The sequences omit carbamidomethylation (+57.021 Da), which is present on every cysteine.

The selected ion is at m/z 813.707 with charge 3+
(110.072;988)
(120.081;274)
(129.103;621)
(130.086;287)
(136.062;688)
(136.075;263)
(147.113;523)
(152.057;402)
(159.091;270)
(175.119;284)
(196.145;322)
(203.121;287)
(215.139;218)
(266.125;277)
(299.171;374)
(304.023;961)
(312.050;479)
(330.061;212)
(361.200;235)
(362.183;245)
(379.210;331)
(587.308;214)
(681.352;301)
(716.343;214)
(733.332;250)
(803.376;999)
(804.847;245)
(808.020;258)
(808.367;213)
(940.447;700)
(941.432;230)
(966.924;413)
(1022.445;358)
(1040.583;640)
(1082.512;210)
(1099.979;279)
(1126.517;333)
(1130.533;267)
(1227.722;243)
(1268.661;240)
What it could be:
* QLHQLEEQFCWHSEFHQR (probable)
PTMs: only the fixed ones
Share of listed intensity explained: 42%
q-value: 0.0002
Ions assigned: y1 = 175.119; y4 = 587.308; y5 = 716.343; y6 = 803.376; y7 = 940.447; y8 = 1126.517; y14^2 = 966.924; b3 = 379.210; y15-NH3^2 = 1022.445; b3-H2O = 361.200; b3-NH3 = 362.183; parent-NH3^3 = 808.020; HQ internal = 266.125; immonium H = 110.072; immonium F = 120.081; immonium W = 159.091

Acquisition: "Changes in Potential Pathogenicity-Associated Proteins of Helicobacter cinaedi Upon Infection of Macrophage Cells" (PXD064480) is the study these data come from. The material is from Helicobacter cinaedi CCUG 18818 = ATCC BAA-847. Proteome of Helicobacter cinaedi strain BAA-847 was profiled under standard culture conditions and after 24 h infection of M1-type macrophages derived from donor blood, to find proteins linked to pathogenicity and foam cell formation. The sample: strain: ATCC BAA-847. The digestion used trypsin. The instrument used was Q Exactive HF.